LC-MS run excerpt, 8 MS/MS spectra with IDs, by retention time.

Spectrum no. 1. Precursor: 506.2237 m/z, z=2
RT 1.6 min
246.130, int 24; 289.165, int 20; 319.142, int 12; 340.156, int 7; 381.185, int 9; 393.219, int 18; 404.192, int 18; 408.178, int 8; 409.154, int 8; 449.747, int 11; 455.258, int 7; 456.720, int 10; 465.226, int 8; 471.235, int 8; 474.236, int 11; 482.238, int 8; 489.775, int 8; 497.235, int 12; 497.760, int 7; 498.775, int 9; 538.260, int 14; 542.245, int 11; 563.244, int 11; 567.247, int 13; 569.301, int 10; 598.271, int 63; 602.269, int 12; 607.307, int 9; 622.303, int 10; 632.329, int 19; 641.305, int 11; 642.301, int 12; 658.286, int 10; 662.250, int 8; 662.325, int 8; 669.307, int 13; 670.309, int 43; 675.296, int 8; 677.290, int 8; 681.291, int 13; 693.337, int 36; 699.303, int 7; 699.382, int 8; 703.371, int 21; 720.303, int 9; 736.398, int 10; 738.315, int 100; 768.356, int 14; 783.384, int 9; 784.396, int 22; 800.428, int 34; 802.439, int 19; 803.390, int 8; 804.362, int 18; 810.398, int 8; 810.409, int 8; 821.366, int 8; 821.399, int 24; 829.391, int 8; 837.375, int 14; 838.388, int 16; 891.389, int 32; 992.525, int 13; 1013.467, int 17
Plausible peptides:
  C[+71.0371]VGNYDNR: 99%
Formula: C40H62N14O15S
Explained peaks: 738.315 -> y6, 246.130 -> a2, 289.165 -> y2, 404.192 -> y3, 837.375 -> y7, 567.247 -> y4, 681.291 -> y5, 720.303 -> y6-H2O

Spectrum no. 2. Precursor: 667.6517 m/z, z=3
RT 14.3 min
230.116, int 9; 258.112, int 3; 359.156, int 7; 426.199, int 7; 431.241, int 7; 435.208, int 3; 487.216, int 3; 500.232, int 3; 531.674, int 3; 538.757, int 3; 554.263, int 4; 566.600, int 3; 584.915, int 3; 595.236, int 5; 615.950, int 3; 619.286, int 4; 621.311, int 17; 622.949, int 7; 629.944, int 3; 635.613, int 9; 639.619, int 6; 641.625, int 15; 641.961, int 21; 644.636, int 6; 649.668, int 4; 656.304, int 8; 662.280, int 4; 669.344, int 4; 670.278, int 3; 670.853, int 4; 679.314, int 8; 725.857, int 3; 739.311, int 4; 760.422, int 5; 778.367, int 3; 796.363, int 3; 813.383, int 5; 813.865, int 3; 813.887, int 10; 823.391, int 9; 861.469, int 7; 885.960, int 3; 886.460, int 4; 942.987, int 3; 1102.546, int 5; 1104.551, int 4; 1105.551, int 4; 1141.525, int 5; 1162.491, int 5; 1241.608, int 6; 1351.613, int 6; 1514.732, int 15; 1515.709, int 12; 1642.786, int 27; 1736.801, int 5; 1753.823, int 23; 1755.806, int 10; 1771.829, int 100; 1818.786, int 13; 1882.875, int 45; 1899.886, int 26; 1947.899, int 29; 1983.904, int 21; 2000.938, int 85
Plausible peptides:
  TQEQC[+71.0371]VHNETKNELEK: 99%
Formula: C81H133N25O32S
Explained peaks: 1771.829 -> y14, 2000.938 -> parent, 1882.875 -> y15-NH3, 1642.786 -> y13, 1899.886 -> y15, 1753.823 -> y14-H2O, 621.311 -> y10++, 1514.732 -> y12, 813.887 -> y13-NH3++ isotope, 230.116 -> b2, 861.469 -> y7, 359.156 -> b3, 431.241 -> y7++, 1351.613 -> b11-H2O, 1241.608 -> y10, 813.383 -> y13-NH3++, 760.422 -> y6, 1105.551 -> y9 isotope, 670.853 -> y11++, 1104.551 -> y9, 487.216 -> b4

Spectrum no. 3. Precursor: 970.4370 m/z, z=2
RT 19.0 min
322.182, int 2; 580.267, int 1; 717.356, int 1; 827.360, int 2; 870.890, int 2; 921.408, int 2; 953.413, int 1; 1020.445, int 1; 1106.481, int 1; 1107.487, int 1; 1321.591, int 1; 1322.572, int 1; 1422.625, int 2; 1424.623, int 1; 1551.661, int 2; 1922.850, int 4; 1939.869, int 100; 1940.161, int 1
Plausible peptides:
  LSSTETSQSQSSHEEFR: 90%
Formula: C78H122N24O34
Explained peaks: 1422.625 -> y12, 322.182 -> y2, 1551.661 -> y13, 921.408 -> b9, 580.267 -> y4, 1321.591 -> y11, 1107.487 -> y9 isotope, 1106.481 -> y9

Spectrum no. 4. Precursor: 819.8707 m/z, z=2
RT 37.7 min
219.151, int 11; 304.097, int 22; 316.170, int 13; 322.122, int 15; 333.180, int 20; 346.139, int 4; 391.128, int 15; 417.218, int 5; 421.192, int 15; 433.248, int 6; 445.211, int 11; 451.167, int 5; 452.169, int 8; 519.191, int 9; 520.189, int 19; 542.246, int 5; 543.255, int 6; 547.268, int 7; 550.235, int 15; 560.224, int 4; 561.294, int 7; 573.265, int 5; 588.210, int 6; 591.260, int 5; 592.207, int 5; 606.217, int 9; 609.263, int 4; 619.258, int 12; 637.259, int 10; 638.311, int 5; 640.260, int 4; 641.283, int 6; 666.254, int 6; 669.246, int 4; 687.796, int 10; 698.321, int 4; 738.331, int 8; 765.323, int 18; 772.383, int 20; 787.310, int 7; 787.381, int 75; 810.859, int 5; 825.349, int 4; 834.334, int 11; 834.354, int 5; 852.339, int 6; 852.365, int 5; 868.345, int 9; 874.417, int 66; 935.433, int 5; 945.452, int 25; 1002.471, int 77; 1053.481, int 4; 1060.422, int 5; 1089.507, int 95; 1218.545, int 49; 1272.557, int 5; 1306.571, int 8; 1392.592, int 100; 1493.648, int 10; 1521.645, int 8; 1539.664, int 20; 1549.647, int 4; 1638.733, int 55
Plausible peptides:
  VFC[+71.0371]ESGASPEEVADK: 99%
Formula: C69H107N17O27S
Explained peaks: 1392.592 -> y13, 1089.507 -> y11, 1002.471 -> y10, 787.381 -> y7, 874.417 -> y8, 1638.733 -> parent, 1218.545 -> y12, 945.452 -> y9, 304.097 -> internal C[+71.0371]E, 333.180 -> y3, 1539.664 -> y14, 765.323 -> b7, 550.235 -> b4, 391.128 -> internal C[+71.0371]ES, 322.122 -> internal FC[+71.0371], 421.192 -> b3, 619.258 -> b5-H2O, 219.151 -> a2, 687.796 -> y13-H2O++, 637.259 -> b5, 1521.645 -> y14-H2O, 1306.571 -> b12, 561.294 -> y5, 641.283 -> internal PEEVAD, 810.859 -> parent-H2O++, 852.365 -> b8, 451.167 -> internal FC[+71.0371]E, 834.354 -> b8-H2O, 1060.422 -> b10-H2O

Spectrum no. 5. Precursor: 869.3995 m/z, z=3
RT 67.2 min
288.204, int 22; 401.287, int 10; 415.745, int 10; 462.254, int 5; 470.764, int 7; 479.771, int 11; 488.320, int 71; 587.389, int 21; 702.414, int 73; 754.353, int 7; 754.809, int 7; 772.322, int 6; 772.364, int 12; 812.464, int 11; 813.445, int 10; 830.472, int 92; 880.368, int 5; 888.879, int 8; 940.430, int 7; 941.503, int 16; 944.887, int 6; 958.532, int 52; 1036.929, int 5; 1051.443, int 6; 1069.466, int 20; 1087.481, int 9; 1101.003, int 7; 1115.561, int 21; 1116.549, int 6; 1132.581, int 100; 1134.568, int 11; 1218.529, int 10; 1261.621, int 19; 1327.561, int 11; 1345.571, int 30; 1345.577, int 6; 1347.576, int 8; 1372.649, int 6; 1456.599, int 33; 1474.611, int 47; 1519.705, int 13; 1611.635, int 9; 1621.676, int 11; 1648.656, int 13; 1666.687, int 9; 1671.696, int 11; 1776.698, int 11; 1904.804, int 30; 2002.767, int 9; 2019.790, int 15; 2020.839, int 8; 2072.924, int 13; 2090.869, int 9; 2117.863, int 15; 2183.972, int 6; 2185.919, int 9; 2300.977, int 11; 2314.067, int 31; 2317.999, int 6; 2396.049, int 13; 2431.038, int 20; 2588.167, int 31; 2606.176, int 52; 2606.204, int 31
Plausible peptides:
  EYLQTHWEEEEC[+71.0371]QQDVSLLR: 99%
Formula: C112H168N30O40S
Explained peaks: 1132.581 -> y9, 830.472 -> y7, 702.414 -> y6, 488.320 -> y4, 2606.176 -> parent, 958.532 -> y8, 1474.611 -> b11, 1456.599 -> b11-H2O, 2314.067 -> y18, 1345.571 -> b10, 1904.804 -> b14, 288.204 -> y2, 587.389 -> y5, 1115.561 -> y9-NH3, 1069.466 -> b8-H2O, 1261.621 -> y10, 941.503 -> y8-NH3, 2019.790 -> b15, 1519.705 -> y12, 1648.656 -> b12, 2072.924 -> y16, 772.364 -> b6, 2300.977 -> b18-H2O, 1327.561 -> b10-H2O, 479.771 -> y8++, 812.464 -> y7-H2O, 1776.698 -> b13, 415.745 -> y7++, 401.287 -> y3, 813.445 -> y7-NH3, 2002.767 -> b15-NH3, 1087.481 -> b8, 1101.003 -> y17++, 754.353 -> b6-H2O, 470.764 -> y8-H2O++, 940.430 -> b7-H2O, 2183.972 -> y17-NH3, 1372.649 -> y11-H2O

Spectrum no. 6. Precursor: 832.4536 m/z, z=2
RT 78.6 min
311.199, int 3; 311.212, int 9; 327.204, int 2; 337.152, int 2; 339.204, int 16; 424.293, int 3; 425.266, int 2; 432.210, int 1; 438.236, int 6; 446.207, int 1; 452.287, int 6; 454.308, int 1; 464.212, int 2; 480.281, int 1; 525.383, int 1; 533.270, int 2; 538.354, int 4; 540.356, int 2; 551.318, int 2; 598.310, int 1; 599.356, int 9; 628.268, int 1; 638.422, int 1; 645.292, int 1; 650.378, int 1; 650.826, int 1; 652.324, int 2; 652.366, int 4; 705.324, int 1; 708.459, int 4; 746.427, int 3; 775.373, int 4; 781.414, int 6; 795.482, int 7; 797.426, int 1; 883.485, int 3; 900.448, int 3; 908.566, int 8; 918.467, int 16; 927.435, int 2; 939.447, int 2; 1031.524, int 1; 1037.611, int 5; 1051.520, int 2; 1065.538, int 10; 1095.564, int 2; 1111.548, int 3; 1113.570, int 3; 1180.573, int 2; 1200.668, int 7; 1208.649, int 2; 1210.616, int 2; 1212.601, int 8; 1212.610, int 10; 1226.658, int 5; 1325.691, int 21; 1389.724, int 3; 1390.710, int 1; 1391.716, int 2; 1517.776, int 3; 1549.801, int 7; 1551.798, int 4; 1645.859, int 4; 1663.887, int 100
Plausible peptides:
  GGSYVYELSAVLIHR: 90%
Formula: C76H118N20O22
Explained peaks: 1663.887 -> parent, 908.566 -> y8, 1200.668 -> y10, 795.482 -> y7, 1037.611 -> y9, 538.354 -> y4, 708.459 -> y6, 425.266 -> y3, 464.212 -> b5, 650.378 -> y11++, 446.207 -> b5-H2O

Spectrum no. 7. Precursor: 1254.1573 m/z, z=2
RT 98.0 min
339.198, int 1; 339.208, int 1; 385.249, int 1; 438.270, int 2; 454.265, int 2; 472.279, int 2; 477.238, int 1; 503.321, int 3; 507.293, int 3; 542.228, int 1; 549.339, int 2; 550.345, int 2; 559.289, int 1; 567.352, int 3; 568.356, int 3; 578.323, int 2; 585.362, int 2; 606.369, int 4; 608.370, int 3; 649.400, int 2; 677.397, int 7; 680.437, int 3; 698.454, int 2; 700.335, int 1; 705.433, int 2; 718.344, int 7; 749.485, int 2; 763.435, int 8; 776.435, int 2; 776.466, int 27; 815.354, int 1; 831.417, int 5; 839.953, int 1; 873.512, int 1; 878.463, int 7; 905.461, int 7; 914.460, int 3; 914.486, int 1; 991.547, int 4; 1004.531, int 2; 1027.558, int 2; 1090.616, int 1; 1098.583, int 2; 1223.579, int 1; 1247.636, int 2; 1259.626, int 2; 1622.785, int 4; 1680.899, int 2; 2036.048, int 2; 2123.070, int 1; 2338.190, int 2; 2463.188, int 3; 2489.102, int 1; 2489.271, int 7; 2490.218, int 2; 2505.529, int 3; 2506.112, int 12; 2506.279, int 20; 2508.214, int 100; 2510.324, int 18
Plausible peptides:
  AVTLSILNDNDNFVLDPYSGVIK: 90%
Formula: C113H179N27O37
Explained peaks: 763.435 -> y7, 878.463 -> y8, 991.547 -> y9, 503.321 -> y5, 567.352 -> b6-H2O, 680.437 -> b7-H2O, 585.362 -> b6, 2036.048 -> y18, 472.279 -> b5, 454.265 -> b5-H2O, 2123.070 -> y19, 1090.616 -> y10, 385.249 -> b4

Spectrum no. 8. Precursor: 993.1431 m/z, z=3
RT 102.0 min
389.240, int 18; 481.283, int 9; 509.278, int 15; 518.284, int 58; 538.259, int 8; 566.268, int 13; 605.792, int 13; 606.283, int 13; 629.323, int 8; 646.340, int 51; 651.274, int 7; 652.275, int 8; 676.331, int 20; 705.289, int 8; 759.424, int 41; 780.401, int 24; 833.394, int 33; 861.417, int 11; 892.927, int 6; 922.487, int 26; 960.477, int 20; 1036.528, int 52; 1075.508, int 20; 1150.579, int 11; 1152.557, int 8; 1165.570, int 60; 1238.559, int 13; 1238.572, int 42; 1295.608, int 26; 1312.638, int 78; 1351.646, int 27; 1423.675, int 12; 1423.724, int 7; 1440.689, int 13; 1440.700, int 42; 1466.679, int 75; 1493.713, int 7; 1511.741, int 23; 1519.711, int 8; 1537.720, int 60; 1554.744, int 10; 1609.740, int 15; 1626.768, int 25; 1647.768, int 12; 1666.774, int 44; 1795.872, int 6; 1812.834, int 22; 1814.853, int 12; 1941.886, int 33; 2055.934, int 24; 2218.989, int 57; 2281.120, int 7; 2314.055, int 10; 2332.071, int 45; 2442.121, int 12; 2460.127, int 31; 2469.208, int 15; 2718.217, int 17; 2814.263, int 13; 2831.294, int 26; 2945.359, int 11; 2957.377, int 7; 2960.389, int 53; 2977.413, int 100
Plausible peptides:
  DESYRPIVDYIDAQFENYLQEELK: 99%
Formula: C134H197N31O46
Explained peaks: 2977.413 -> parent, 1312.638 -> y10, 1466.679 -> b12, 1537.720 -> b13, 1165.570 -> y9, 518.284 -> y4, 2218.989 -> b18, 1036.528 -> y8, 646.340 -> y5, 2332.071 -> b19, 1238.572 -> b10, 1440.700 -> y11, 759.424 -> y6, 833.394 -> b14++, 1941.886 -> b16, 2460.127 -> b20, 1351.646 -> b11, 2831.294 -> b23, 922.487 -> y7, 1295.608 -> y10-NH3, 1626.768 -> y13, 2055.934 -> b17, 1511.741 -> y12, 1812.834 -> b15, 960.477 -> b8, 676.331 -> b11++, 1075.508 -> b9, 389.240 -> y3, 2718.217 -> b22, 1609.740 -> y13-NH3, 2814.263 -> b23-NH3, 1647.768 -> b14-H2O, 1423.675 -> y11-NH3, 2442.121 -> b20-H2O, 861.417 -> b7, 2314.055 -> b19-H2O, 629.323 -> y5-NH3, 538.259 -> b9++, 1519.711 -> b13-H2O, 651.274 -> b5, 1493.713 -> y12-H2O

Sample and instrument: Species of origin: Homo sapiens. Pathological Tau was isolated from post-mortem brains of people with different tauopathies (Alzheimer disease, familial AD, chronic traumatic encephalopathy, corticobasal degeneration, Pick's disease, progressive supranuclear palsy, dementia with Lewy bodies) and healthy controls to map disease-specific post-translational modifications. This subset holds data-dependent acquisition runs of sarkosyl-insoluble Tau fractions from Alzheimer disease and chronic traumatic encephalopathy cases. Sample conditions: material: cerebral cortex; clinical group: chronic traumatic encephalopathy; extract: sarkosyl-insoluble fraction. Enzymatic digestion was performed using trypsin. Acquired on timsTOF Pro.